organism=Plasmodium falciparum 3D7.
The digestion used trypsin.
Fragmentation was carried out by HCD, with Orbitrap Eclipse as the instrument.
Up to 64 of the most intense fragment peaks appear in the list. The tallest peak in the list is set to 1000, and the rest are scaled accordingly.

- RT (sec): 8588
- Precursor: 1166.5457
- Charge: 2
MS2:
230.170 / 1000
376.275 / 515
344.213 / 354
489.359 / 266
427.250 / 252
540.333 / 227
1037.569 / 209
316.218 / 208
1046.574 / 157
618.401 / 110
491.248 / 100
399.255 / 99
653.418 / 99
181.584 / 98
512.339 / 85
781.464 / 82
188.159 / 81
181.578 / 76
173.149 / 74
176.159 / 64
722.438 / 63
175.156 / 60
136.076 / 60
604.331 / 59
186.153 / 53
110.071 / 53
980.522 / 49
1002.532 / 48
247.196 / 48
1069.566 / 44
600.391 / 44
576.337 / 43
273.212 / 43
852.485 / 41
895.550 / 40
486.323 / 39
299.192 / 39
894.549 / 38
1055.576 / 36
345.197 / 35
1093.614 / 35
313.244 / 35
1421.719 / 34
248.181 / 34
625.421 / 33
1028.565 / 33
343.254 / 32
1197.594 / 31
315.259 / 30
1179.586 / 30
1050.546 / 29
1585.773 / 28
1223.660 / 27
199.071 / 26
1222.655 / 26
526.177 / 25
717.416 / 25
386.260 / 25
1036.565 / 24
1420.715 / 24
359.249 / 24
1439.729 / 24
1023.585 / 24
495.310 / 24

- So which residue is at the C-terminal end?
  It is lysine (K).

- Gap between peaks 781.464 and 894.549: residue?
  The gap is 113.085, which matches leucine or isoleucine (L/I), residue mass 113.084.

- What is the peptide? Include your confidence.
  [TMT6plex]-NM[Oxidation]LLS[Phospho]EES[Phospho]ELYEIK[TMT6plex]
Chance of being right: 0.99
Other candidates: n/a

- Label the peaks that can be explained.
  - Imm-Y, 136.076
- whole tag, 230.170
- a1, 316.218
- b1, 344.213
- y1-NH3, 359.249
- y1, 376.275
- b2-CH4SO, 427.250
- y2, 489.359
- b2, 491.248
- b3-CH4SO, 540.333
- a3, 576.337
- y3-H2O, 600.391
- b3, 604.331
- y3, 618.401
- b4-CH4SO, 653.418
- b4, 717.416
- y4, 781.464
- y5, 894.549
- y5 iso1, 895.550
- y6, 1023.585

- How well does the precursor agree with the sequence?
  Against the calculated m/z of 1166.5455, the error is +0.2 ppm.

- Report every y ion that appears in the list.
  y1, y2, y3, y4, y5 and y6.

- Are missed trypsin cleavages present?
  Missed cleavages: none.